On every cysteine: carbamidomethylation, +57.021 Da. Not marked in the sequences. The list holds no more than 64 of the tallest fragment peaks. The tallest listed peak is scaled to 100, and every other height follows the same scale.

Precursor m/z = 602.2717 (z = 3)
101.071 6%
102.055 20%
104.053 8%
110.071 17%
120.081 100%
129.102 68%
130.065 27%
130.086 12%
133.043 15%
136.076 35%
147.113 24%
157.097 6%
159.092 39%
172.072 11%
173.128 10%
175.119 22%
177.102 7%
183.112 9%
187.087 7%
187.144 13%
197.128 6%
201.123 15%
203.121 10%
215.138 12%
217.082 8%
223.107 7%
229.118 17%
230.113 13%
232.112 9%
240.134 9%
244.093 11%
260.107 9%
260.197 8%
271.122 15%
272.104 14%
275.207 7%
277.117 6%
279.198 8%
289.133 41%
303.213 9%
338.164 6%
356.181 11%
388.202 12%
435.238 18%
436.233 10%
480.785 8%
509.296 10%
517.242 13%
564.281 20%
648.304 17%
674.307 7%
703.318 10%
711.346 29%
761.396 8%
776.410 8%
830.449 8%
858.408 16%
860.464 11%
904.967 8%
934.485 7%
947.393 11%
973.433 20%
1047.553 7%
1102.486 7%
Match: CKVEWEDFFECKK, probability 0.99
Modified residues: only the fixed ones | Calculated monoisotopic mass: 1803.7960 Da | Explained intensity: 58% | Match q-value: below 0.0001 | From protein: NADH dehydrogenase [ubiquinone] iron-sulfur protein 5 (DPMN_092186, A0A9D4R0R0) | Position in protein: 79-91 | Stretches of unproven order: C1-K2
Annotation: 102.055: immonium E, 120.081: immonium F, 129.102: y1-H2O, 130.086: y1-NH3, 133.043: a1, 147.113: y1, 159.092: immonium W, 201.123: int(VE-CO), 229.118: int(VE), 271.122: b2-H2O, 272.104: b2-NH3, 275.207: y2, 277.117: int(FE), 289.133: b2, 356.181: y5²⁺, 388.202: b3, 435.238: y3, 517.242: b4, 564.281: y4, 703.318: b5, 711.346: y5, 858.408: y6, 947.393: b7, 973.433: y7, 1102.486: y8

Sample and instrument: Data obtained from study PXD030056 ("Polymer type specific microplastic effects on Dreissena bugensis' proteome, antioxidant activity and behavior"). Sample species: Dreissena rostriformis bugensis. Sample conditions: material: digestive gland. Cleaved with trypsin. Instrument for these spectra: Q Exactive HF-X.